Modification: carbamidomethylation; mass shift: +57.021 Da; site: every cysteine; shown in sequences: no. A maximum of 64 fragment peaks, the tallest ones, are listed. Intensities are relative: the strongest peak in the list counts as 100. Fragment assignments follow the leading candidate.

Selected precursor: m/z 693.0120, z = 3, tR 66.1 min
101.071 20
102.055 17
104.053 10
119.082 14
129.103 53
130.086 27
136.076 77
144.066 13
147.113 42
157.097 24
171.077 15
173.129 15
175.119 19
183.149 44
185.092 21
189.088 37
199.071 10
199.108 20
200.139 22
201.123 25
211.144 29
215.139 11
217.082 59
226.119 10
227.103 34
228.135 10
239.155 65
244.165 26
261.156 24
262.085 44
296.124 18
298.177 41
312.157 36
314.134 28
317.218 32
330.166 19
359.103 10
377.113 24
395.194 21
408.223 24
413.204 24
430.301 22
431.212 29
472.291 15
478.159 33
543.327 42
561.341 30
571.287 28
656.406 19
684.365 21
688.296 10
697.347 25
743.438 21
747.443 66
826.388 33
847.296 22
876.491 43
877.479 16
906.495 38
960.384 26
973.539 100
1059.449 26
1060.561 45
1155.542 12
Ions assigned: 147.113 [y1], 317.218 [y3], 430.301 [y4], 561.341 [y5], 747.443 [y7], 876.491 [y8], 973.539 [y9], 1060.561 [y10], 217.082 [b2], 330.166 [b3], 431.212 [b4], 129.103 [y1-H2O], 130.086 [y1-NH3], 684.365 [y13-H2O 2+], 199.071 [b2-H2O], 312.157 [b3-H2O], 413.204 [b4-H2O], 189.088 [a2], 296.124 [TDP-H2O internal], 298.177 [PIS internal], 314.134 [TDP internal], 359.103 [CTD-H2O internal], 377.113 [CTD internal], 478.159 [TCTD internal], 102.055 [Imm-E], 104.053 [Imm-M]
Peptide call: DTITCTDPISPESVMLGIK (0.99)
Modified residues: only the fixed ones
Calculated monoisotopic mass: 2076.0119 Da
Matched intensity: 48%
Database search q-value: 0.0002
Order not shown by the fragments: D1-T2, C5-I9, S13-V14, G17-I18

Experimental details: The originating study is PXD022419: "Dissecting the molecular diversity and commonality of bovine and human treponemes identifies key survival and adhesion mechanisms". Experimental condition: organism: Treponema pedis; material: cell pellet. Digestion enzyme: trypsin. What were the spectra measured on? Q Exactive.